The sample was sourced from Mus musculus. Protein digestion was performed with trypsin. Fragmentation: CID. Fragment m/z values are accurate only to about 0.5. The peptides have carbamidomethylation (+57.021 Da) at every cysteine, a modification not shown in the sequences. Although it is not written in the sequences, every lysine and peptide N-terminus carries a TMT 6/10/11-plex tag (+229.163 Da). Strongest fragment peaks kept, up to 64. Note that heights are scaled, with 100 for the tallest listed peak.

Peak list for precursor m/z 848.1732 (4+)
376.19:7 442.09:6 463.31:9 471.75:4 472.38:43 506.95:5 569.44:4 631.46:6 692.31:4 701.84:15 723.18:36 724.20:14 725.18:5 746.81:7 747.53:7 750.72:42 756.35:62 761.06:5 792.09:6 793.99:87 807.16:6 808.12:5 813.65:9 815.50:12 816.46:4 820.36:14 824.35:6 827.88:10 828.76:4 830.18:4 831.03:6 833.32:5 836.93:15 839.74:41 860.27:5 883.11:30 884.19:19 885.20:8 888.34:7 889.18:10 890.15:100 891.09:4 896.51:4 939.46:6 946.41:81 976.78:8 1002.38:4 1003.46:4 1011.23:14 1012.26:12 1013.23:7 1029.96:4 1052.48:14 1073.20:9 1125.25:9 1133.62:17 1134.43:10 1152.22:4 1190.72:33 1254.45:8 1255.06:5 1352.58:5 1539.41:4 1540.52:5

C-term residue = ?
R = arginine.

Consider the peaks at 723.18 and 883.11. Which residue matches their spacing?
The spacing of 159.93 matches cysteine (C) with carbamidomethylation, whose residue mass is 160.03.

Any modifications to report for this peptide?
None to report.

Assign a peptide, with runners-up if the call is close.
EGGKLPPPPPPSYDPDYIQCPYCQR (firm)

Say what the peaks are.
946.41 (b14^2+); 472.38 (b5^2+); 750.72 (y11^2+); 723.18 (y5); 883.11 (y6); 884.19 (y6 13C); 1133.62 (b17^2+); 701.84 (y10^2+); 724.20 (y5 13C); 1011.23 (y7); 1052.48 (b16^2+); 889.18 (y13^2+); 463.31 (y3 or b5-H2O^2+); 1254.45 (b19^2+); 888.34 (b13^2+); 442.09 (y6^2+); 1029.96 (y16^2+); 569.44 (b7^2+)

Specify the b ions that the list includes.
b5, b7, b13, b14, b16, b17 and b19.

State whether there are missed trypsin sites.
Cleavage did not occur after K4; the total is 1.

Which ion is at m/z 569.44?
That peak, m/z 569.44, is b7^2+: the first 7 residues (EGGKLPP), charge 2+.

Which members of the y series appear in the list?
y5, y6, y7, y10, y11, y13 and y16.